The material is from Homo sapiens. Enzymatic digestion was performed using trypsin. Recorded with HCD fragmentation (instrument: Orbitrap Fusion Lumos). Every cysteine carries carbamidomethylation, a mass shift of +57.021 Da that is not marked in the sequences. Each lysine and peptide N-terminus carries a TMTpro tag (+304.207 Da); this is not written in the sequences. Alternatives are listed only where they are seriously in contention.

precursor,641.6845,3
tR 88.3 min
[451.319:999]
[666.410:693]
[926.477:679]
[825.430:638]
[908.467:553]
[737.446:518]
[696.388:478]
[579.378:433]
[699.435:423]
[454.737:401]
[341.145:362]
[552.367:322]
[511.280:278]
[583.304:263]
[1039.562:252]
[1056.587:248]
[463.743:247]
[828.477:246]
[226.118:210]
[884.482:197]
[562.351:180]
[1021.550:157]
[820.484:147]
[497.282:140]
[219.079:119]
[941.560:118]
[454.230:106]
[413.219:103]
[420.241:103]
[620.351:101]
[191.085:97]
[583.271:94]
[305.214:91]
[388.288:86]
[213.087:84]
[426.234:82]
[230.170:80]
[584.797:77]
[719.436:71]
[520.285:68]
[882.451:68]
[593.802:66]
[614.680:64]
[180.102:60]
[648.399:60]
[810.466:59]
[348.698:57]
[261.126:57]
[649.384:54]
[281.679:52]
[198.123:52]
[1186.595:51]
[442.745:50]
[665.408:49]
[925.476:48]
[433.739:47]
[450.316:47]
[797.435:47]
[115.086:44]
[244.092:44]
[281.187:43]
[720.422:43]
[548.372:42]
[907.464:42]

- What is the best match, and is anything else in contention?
  DYLETLM(+15.99)ASQK (confidence 0.99)

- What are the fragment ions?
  {"y1+": 451.32, "y2+": 579.38, "y3+": 666.41, "y4+": 737.45, "y5+": 884.48, "y5++": 442.75, "b1+": 420.24, "b2+": 583.30, "b3+": 696.39, "b4+": 825.43, "b5+": 926.48, "b6+": 1039.56, "b7+": 1186.60, "y2-NH3+": 562.35, "y2-NH3++": 281.68, "y3-H2O+": 648.40, "y3-NH3+": 649.38, "y4-H2O+": 719.44, "y4-NH3+": 720.42, "y5-CH4SO+": 820.48, "y5-H2O++": 433.74, "b5-H2O+": 908.47, "b6-H2O+": 1021.55, "a4+": 797.44, "precursor-CH4SO+++": 620.35, "internal M(+15.99)A-CO": 191.09, "internal M(+15.99)A": 219.08, "internal LM(+15.99)": 261.13, "whole tag": 305.21}

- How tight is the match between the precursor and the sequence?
  Against the calculated m/z of 641.6845, the error is 0.0 ppm.

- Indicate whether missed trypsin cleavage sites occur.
  Zero.

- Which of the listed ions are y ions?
  y1, y2, y3, y4 and y5.

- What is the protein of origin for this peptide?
  tRNA-dihydrouridine(47) synthase [NAD(P)(+)]-like (DUS3L, Q96G46), residues 609 to 619.